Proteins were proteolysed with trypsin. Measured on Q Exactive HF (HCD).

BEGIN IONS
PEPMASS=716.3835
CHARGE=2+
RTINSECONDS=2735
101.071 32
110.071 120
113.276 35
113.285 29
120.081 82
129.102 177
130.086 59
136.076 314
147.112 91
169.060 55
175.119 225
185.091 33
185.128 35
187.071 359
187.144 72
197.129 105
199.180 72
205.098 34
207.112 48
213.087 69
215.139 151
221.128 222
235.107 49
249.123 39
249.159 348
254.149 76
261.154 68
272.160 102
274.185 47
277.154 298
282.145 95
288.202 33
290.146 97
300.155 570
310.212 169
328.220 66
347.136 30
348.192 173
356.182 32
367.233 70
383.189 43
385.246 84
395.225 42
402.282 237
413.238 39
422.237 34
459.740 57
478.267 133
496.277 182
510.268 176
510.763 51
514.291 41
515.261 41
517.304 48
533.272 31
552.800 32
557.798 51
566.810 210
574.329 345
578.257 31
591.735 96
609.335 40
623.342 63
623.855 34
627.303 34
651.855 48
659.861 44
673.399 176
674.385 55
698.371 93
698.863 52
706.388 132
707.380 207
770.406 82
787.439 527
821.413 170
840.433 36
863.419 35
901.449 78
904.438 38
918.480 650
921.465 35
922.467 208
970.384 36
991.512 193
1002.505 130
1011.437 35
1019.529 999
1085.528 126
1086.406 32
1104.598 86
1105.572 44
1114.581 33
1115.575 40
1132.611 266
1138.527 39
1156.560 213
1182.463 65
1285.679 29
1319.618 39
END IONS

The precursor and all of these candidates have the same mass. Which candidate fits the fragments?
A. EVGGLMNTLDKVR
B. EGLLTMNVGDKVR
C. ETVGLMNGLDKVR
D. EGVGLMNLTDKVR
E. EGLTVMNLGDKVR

Chosen: B (EGLLTMNVGDKVR). In terms of matched b and y ions, the counts are 5 for A, 18 for B, 5 for C, 7 for D and 11 for E.

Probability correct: 0.99
Peaks accounted for:
mz,ion
1019.529,y9
918.480,y8
300.155,b3
787.439,y7
187.071,b2
574.329,y5
1132.611,y10
402.282,y3
175.119,y1
566.810,y10^2+
707.380,precursor-H2O^2+
496.277,b5-H2O
510.268,y9^2+
673.399,y6
310.212,int LLT-H2O
215.139,int LT
1002.505,y9-NH3
197.129,int LT-H2O
272.160,a3
282.145,b3-H2O
385.246,a4
770.406,y7-NH3
901.449,y8-NH3
187.144,int LT-CO
328.220,int LLT
459.740,y8^2+
169.060,b2-H2O
557.798,y10-H2O^2+
517.304,y4
651.855,y12^2+
274.185,y2
395.225,b4-H2O
514.291,b5
1115.575,y10-NH3
413.238,b4
840.433,b8-H2O
347.136,int TMN
1285.679,y12-NH3